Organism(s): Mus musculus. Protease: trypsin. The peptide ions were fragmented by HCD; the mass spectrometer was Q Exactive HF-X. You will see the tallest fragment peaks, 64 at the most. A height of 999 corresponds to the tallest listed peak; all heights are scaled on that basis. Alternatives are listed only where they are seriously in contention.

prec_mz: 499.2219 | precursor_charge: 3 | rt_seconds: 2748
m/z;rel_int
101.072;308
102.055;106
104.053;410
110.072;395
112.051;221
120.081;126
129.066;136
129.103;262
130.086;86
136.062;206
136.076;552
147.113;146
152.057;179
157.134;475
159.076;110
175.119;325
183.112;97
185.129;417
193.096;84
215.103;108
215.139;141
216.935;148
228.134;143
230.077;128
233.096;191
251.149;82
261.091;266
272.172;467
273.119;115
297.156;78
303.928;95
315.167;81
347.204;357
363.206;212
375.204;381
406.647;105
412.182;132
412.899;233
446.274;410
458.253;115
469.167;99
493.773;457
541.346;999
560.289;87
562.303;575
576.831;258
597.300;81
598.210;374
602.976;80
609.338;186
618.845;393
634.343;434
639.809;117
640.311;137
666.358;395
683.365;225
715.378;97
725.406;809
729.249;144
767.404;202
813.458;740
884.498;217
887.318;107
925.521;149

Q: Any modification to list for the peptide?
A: The answer is no.

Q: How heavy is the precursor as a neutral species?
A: With 1.00728 as the proton mass, (m/z − 1.00728) × 3 = 1494.644 Da.

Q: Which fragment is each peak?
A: 175.119 y1 | 347.204 y3 | 446.274 y4 | 609.338 y5 | 666.358 y6 | 767.404 y7 | 469.167 b4 | 598.210 b5 | 729.249 b6 | 887.318 b8 | 375.204 y7-H2O^2+ | 406.647 b7-H2O^2+ | 102.055 immonium E | 104.053 immonium M | 110.072 immonium H | 136.076 immonium Y

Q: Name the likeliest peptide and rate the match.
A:
#1 HTDDEMTGYVATR [0.99]

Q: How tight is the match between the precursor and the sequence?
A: The calculated m/z is 499.2209, so the error is +2.0 ppm.

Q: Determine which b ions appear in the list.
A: b4, b5, b6 and b8.

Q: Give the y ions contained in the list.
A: y1, y3, y4, y5, y6 and y7.

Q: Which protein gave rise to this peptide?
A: Mitogen-activated protein kinase 14 (Mapk14, P47811), residues 174 to 186.